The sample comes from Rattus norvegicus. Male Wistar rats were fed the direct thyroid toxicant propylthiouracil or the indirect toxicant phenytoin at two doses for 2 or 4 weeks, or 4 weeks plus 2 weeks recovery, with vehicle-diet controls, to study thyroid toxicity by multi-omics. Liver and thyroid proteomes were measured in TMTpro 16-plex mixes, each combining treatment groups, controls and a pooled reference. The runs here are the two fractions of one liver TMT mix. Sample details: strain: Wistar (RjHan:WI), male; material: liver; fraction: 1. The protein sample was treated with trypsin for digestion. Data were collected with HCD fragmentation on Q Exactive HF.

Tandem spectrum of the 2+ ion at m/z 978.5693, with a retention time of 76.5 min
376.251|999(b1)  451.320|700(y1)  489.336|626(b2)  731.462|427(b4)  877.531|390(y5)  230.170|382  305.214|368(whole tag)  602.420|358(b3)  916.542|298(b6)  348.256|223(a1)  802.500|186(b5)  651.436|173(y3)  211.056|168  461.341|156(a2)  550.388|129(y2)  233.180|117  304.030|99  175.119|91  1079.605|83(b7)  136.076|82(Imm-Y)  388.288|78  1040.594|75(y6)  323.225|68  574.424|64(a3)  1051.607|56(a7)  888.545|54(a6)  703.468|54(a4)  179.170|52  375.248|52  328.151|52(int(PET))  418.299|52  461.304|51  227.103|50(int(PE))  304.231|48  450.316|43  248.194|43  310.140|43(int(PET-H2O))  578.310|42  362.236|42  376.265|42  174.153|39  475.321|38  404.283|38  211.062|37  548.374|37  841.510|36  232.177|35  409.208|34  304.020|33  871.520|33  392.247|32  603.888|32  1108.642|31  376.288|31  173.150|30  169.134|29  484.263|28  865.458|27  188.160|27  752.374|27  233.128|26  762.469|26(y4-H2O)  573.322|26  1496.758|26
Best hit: [+304.2071]-AILEANYPETVK[+304.2071] 99%
Modifications: a TMTpro tag on the N-terminus and a TMTpro tag on K12
Formula: C77[13C]14H148N16[15N]4O26
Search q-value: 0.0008
Precursor neutral mass: 1955.124 Da